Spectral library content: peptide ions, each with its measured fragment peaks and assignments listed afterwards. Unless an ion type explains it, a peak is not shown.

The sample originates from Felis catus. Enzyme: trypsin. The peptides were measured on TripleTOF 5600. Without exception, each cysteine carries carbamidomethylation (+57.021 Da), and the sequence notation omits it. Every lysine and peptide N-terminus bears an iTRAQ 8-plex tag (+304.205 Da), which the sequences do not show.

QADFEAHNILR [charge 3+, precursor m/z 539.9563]
{110.0727, 66} imm(H)
{158.0933, 8} y1-NH3
{175.1198, 44} y1
{181.1098, 6} int AH-CO
{187.0726, 6} int AD
{200.1404, 14} int NI-CO
{209.1038, 16} int AH
{228.1364, 8} int NI
{252.1110, 18} int HN
{271.1781, 10} y2-NH3
{277.1183, 6} int FE
{288.2027, 10} y2
{305.2109, 30} intact tag
{323.1477, 13} int AHN
{365.1918, 7} int HNI
{401.2884, 19} y3
{433.2689, 79} b1
{436.2301, 7} int AHNI
{487.2870, 5} b2-NH3
{498.3078, 13} y4-NH3
{504.3096, 16} b2
{515.3300, 65} y4
{602.3024, 6} b3-NH3
{619.3308, 100} b3
{635.3571, 8} y5-NH3
{652.3887, 55} y5
{723.4343, 42} y6
{738.4095, 5} a4
{766.4100, 11} b4
{834.4542, 6} y7-H2O
{852.4684, 15} y7
{966.4799, 13} b6
{999.5380, 8} y8
{1617.8719, 8} parent
P(correct): 99%